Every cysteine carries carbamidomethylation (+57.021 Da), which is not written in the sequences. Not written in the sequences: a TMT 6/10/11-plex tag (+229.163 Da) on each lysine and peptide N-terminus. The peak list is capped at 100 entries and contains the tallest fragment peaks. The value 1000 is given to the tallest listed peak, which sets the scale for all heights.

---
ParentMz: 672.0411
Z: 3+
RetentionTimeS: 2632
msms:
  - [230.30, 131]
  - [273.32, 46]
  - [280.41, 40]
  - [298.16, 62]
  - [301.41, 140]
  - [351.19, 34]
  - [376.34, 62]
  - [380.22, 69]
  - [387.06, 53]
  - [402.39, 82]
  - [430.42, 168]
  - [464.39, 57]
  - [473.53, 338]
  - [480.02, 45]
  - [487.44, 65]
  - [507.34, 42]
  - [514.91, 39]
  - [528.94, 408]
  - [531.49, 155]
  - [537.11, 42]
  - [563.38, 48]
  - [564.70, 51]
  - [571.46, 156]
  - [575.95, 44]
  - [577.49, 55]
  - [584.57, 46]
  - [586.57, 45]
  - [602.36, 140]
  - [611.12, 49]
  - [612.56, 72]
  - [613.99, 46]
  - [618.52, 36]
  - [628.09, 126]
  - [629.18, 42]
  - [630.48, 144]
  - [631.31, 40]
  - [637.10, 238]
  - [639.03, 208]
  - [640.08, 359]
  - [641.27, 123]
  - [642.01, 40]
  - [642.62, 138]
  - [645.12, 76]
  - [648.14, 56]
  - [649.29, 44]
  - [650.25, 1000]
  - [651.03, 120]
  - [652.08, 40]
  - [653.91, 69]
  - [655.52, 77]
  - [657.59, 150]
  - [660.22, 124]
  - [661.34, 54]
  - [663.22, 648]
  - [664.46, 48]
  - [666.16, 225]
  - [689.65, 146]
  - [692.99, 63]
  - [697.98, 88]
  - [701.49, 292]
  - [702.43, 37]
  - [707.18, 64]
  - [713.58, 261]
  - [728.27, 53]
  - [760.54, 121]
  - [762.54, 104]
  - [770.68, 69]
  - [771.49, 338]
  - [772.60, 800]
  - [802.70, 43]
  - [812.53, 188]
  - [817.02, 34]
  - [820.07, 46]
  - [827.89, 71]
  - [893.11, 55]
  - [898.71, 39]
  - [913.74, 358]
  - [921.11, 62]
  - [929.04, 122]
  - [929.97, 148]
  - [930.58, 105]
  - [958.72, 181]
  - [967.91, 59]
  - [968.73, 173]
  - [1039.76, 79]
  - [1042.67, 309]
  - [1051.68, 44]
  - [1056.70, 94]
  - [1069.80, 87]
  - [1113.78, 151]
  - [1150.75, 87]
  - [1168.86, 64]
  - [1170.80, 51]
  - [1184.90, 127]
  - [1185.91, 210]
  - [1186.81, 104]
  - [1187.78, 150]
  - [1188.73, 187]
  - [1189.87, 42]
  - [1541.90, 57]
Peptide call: MLREPAEPTASEPK
Estimated confidence: confident, 99%
Chemical formula: C82[13C]8H150N20[15N]2O27S
Calculated mass: 2013.0971 Da
Bond coverage: 9 of 13
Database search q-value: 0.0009
Source protein: PDZ and LIM domain protein 4 (Pdlim4, P70271)
Protein positions: 193-206
Organism: Mus musculus
Neutral mass: 2013.101 Da
Order not fixed by the main ion series: M1-R3, E4-A6
Peak annotations: 376.34 (y1), 464.39 (b6++), 473.53 (y2), 480.02 (y7++), 528.94 (b7++), 577.49 (b8++), 602.36 (y3), 628.09 (b9++), 630.48 (b3), 631.31 (b3 13C), 663.22 (b10++), 666.16 (precursor-H2O+++), 689.65 (y4), 692.99 (y11++), 697.98 (b11-H2O++), 760.54 (y5), 820.07 (b13++), 958.72 (y7), 1056.70 (b7), 1541.90 (b12)

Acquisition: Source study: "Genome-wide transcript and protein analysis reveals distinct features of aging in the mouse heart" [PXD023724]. Material from Mus musculus was analysed. Proteins were subjected to digestion with trypsin. Instrument: Orbitrap Fusion (fragmentation by CID). The fragment scans are low resolution (about ±0.5 m/z).